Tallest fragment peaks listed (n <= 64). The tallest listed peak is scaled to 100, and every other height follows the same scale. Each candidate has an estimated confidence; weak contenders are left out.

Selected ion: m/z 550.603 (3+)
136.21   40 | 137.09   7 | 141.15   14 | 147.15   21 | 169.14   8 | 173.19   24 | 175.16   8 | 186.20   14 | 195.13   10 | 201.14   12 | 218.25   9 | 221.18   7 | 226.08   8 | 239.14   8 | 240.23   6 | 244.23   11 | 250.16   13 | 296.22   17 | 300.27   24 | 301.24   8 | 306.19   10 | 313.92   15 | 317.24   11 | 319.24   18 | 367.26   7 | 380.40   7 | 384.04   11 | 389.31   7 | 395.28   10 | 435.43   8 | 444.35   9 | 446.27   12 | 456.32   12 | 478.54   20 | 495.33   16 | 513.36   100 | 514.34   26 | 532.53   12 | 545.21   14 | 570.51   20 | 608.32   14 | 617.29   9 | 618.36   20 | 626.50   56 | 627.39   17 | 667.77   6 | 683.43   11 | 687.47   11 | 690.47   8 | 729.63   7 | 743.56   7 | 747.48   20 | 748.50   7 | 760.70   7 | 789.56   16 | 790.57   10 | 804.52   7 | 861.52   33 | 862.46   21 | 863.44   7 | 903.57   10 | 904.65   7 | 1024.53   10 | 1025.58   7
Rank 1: unassigned

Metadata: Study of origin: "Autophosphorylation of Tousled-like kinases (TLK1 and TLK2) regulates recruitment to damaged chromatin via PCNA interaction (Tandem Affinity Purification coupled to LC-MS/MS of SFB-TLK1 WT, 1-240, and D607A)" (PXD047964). In terms of species, the sample is from Homo sapiens. Experimental condition: strain: HEK293T; material: cells; treatment: tandem affinity purification with SFB-TLK1 bait; extract: streptavidin and S-protein affinity purified complexes. Digestion was done with trypsin. MS/MS acquired on Orbitrap Fusion Lumos. Fragment m/z values are accurate only to about 0.5.